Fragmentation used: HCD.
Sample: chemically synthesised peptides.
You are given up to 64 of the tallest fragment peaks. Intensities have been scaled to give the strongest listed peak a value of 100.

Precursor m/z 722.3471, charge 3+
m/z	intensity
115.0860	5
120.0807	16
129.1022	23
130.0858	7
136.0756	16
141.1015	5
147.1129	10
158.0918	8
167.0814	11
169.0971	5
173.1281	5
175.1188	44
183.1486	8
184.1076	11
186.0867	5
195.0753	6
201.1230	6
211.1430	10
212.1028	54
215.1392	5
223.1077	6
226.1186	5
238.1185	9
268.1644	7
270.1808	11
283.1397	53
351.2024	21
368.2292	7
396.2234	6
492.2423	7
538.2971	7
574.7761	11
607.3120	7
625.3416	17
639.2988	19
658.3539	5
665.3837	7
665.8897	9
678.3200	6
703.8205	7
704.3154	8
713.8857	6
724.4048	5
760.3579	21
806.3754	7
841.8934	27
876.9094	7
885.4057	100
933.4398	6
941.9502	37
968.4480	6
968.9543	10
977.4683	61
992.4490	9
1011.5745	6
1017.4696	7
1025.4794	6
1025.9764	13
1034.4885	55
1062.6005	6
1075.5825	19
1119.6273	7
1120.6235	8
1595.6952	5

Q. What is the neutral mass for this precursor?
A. Take the m/z, subtract 1.00728, multiply what remains by 3, and you get 2164.019 Da.

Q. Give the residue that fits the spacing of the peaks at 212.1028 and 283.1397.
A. Subtraction gives 71.0369, which matches the residue mass of alanine (A) (71.0371).

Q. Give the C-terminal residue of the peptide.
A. R (arginine).

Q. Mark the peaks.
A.
* 175.1188 = y1 +R
* 492.2423 = y4 +TTD
* 678.3200 = y5 +W
* 806.3754 = y6 +Q
* 992.4490 = y8 +GE
* 574.7761 = y9^2+ +R
* 639.2988 = y10^2+ +E
* 703.8205 = y11^2+ +E
* 760.3579 = y12^2+ +L
* 841.8934 = y13^2+ +Y
* 885.4057 = y14^2+ +S
* 941.9502 = y15^2+ +L
* 977.4683 = y16^2+ +A
* 1034.4885 = y17^2+ +N
* 212.1028 = b2 +PN
* 283.1397 = b3 +A
* 396.2234 = b4 +L
* 158.0918 = y1-17
* 933.4398 = y15-17^2+
* 968.9543 = y16-17^2+
* 1025.4794 = y17-18^2+
* 1025.9764 = y17-17^2+
* 195.0753 = b2-17
* 184.1076 = a2
* 368.2292 = a4
* 173.1281 = int(LS-28)
* 186.0867 = int(NA)
* 201.1230 = int(LS)
* 136.0756 = immonium Y

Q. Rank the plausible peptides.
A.
- PNALSYLEERGEQWTTDR, probability 99%

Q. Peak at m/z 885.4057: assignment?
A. mz=885.4057; ion=y14^2+; description=the last 14 residues (SYLEERGEQWTTDR), charge 2+

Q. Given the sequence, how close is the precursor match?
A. Referenced to the computed m/z of 722.3468, the error is +0.4 ppm.